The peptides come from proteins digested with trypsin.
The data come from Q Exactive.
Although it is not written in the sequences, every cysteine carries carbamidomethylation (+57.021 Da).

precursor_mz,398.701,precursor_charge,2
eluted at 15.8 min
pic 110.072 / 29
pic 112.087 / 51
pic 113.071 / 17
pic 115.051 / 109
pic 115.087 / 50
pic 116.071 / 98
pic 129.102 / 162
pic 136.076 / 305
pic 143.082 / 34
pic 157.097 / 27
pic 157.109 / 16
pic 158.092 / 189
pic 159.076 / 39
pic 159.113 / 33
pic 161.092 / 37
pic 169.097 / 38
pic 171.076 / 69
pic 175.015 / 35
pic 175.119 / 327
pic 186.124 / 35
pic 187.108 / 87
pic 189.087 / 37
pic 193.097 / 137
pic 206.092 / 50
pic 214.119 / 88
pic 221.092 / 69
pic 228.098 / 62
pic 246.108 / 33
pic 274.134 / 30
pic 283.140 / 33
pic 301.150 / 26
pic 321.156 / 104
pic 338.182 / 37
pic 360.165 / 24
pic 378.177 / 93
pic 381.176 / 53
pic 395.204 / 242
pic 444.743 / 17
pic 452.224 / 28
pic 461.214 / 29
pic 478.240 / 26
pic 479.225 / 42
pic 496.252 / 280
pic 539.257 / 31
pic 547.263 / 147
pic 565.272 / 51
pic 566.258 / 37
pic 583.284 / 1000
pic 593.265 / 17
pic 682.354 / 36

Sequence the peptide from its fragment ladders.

Precursor neutral mass is 795.387 Da (m/z 398.701, charge state 2+).

The y ions, taken from the C-terminus, build up from water plus a proton (19.018):
y1 175.119: +156.101 = R
y2 338.182: +163.063 = Y
y3 395.204: +57.022 = G
y4 496.252: +101.048 = T
y5 583.284: +87.032 = S
y6 682.354: +99.070 = V
Beyond the last y ion, up to the whole peptide (MH+): 114.04 = maybe N, or G + G

b series, N-terminal residue first, counted from a proton (1.007):
b? 115.051: +114.044 = maybe N, or G + G
b? 214.119: +99.068 = V
b? 301.150: +87.031 = S

These singly charged ions give only part of the sequence: [gap 114.044]VSTGYR.

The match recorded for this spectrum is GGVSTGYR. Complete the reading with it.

GG weighs 114.043, for the gap of 114.044.
Its calculated mass is 795.388 Da, and the precursor gives 795.387.

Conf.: 99%
Fragment annotation: y5 583.28; y1 175.12; imm(Y) 136.08; y4 496.25; y3 395.20; y1-NH3 158.09; int. GV-CO 129.10; int. GY-CO 193.10; b2 115.05; y2-NH3 321.16; y3-NH3 378.18; b3 214.12; int. VS 187.11; int. GY 221.09; int. ST-H2O 171.08; int. STG-H2O 228.10; imm(R-NH3) 112.09; y5-H2O 565.27; y4-NH3 479.23; int. TG 159.08; int. VS-H2O 169.10; int. ST 189.09; int. ST-CO 161.09; y5-NH3 566.26; y2 338.18; y6 682.35; a3 186.12; int. VS-CO 159.11; int. STG 246.11; b4-H2O 283.14; int. GV 157.10; y4-H2O 478.24; b4 301.15; y1-H2O 157.11